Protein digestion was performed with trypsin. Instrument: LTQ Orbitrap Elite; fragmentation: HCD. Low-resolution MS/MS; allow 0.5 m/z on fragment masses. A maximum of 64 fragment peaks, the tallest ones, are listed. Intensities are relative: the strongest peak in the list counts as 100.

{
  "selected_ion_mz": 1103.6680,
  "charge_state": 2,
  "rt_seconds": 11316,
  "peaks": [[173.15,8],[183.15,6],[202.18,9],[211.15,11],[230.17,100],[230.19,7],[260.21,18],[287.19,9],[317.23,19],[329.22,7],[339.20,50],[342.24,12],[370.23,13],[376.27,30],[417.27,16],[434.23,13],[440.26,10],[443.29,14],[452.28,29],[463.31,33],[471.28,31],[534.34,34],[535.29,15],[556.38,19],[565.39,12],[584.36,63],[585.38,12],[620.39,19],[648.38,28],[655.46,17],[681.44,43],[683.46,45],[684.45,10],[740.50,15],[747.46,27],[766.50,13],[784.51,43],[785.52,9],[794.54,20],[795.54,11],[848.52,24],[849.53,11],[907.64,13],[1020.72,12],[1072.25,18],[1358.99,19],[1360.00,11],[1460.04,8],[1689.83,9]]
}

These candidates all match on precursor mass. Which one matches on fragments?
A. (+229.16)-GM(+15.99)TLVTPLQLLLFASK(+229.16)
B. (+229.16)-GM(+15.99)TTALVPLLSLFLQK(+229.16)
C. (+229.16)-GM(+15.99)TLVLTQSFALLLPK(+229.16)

Chosen: A ((+229.16)-GM(+15.99)TLVTPLQLLLFASK(+229.16)). Match counts for b and y ions: 14 for A, 5 for B and 7 for C.

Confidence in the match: 99%
Annotation:
  287.19 b1
  376.27 y1
  434.23 b2
  463.31 y2
  534.34 y3
  535.29 b3
  620.39 a4
  648.38 b4
  681.44 y4
  747.46 b5
  794.54 y5
  795.54 y5 isotope
  848.52 b6
  849.53 b6 isotope
  907.64 y6
  1020.72 y7
  1358.99 y10
  1360.00 y10 isotope
  1460.04 y11